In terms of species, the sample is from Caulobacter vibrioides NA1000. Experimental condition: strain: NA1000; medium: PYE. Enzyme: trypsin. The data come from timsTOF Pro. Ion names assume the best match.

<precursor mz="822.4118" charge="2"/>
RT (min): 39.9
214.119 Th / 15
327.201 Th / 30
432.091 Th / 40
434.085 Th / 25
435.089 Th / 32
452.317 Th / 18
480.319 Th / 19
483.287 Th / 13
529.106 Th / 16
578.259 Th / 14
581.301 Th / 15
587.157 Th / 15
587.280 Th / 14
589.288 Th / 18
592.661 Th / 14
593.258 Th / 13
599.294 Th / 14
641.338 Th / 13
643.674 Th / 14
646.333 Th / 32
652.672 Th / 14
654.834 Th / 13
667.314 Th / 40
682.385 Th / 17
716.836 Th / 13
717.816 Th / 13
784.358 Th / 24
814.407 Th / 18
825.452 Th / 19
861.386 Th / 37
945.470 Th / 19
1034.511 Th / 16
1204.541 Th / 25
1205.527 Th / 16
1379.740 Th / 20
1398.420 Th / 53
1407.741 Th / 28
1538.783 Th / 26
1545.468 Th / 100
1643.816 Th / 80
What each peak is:
| m/z | ion |
|---|---|
| 667.314 | y6 |
| 861.386 | y8 +GH |
| 1204.541 | y12 |
| 327.201 | b3 +LVN |
| 682.385 | b7 |
| 581.301 | b12^2 |
| 654.834 | b13^2 +F |
| 1407.741 | b14 +V |
| 1538.783 | b15 +M |
| 1379.740 | a14 |
| 1643.816 | prec |
Suggested sequence: LVNLGNATGHPSFVMS
How sure: very high
Monoisotopic mass: 1642.8137 Da; Error: -2.8 ppm; Matched intensity: 34%; Source protein: Adenosylhomocysteinase (ahcY, Q9ABH0); Residues: 375-390; Taxon: Caulobacter vibrioides; Cleavage: one end was not made by the enzyme; Residues whose order the peaks leave open: L1-N3, G5-A7, G9-H10, P11-S12